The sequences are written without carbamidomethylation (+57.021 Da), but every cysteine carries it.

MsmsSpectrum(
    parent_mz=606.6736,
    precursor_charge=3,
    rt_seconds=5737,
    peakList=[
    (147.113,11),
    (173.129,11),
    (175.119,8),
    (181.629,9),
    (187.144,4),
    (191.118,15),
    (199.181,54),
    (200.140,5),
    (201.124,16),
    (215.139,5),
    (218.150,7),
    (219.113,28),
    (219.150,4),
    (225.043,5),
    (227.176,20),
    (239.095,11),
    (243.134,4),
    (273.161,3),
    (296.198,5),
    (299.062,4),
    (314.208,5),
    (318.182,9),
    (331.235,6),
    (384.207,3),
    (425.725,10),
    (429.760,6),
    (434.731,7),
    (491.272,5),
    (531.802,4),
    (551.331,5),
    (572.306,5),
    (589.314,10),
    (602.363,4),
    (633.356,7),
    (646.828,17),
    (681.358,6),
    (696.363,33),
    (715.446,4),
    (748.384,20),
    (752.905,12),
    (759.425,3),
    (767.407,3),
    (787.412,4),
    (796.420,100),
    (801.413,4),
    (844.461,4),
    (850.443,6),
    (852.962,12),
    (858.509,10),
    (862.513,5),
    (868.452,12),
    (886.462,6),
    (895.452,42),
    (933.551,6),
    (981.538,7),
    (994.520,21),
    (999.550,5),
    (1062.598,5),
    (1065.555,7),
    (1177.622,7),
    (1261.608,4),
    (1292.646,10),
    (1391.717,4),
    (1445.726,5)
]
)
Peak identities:
147.113: y1
191.118: internal AF-CO
199.181: a2
200.140: y2-H2O
201.124: y2-NH3
218.150: y2
219.113: internal AF
227.176: b2
296.198: b3-H2O
314.208: b3
331.235: y3
531.802: y9^2
589.314: y10^2
602.363: y5
646.828: y11^2
696.363: y12^2
715.446: y6
752.905: y13^2
787.412: y14-H2O^2
796.420: y14^2
852.962: y15^2
862.513: y7
933.551: y8
1062.598: y9
1177.622: y10
1292.646: y11
1391.717: y12
Hits: {"LLSLVDDEAFIRDIAK": "very high, 99%"}
PTMs: none; Mass error: +3.0 ppm; Intensity explained: 58%; Bonds covered: 14 of 15; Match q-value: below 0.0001; Neutral mass: 1816.999 Da; Order not shown by the fragments: R12-D13

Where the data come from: Organism: Cricetulus griseus. Sample details: strain: CHO-K1GS (non-antibody producing); material: cell pellet; medium: CD FortiCHO with 4 mM L-glutamine; treatment: cycloheximide before harvest; dose: 100 µg/ml for 5 min; time: 96 h (exponential phase). Peptides were generated by digestion with trypsin. Instrument: Orbitrap Eclipse; fragmentation: HCD.